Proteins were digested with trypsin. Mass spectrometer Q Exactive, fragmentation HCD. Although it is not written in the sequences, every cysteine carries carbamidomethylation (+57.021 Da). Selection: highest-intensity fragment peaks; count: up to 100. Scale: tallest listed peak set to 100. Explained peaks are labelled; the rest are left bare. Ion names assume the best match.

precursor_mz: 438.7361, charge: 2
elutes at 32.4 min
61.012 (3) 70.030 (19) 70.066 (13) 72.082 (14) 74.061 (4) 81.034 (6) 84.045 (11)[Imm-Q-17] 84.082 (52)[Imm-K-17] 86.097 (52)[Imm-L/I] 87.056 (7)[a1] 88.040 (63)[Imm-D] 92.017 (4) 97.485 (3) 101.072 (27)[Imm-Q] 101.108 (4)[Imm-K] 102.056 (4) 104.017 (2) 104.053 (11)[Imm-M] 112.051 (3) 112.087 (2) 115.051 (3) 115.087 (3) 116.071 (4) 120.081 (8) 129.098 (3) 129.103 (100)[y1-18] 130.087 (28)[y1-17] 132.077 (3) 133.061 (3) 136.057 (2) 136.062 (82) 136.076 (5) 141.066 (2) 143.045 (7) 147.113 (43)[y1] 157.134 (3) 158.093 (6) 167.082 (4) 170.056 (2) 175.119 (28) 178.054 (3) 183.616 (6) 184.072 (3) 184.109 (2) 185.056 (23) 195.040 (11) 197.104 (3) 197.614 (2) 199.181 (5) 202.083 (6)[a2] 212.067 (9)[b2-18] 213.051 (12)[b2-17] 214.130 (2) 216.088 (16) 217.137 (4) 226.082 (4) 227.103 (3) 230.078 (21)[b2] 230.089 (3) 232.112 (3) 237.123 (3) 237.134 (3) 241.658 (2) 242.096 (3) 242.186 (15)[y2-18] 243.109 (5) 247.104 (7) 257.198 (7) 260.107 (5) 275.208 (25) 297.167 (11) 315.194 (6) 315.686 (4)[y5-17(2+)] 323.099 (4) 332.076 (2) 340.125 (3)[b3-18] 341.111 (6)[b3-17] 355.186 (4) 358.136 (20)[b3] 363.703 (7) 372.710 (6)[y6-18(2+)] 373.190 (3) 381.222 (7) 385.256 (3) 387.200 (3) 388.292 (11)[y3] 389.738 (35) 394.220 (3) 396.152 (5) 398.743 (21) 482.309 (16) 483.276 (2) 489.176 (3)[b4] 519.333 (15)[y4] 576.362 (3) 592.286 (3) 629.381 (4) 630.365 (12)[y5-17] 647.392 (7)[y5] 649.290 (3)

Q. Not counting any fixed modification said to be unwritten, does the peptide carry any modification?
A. No, there is none to report.

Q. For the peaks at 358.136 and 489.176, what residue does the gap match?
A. The match is methionine (M): gap 131.040, residue mass 131.040.

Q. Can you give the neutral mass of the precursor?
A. 875.458 Da, which is the difference m/z − 1.00728 multiplied by 2.

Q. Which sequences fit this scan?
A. NDQMKLK (confidence 0.85); or NDQMLKK (confidence 0.10)
The peaks leave doubt about the order of one residue pair.

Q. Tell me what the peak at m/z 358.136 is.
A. m/z 358.136: b3, the first 3 residues (NDQ), charge 1+.

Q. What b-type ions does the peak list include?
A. b2, b3 and b4.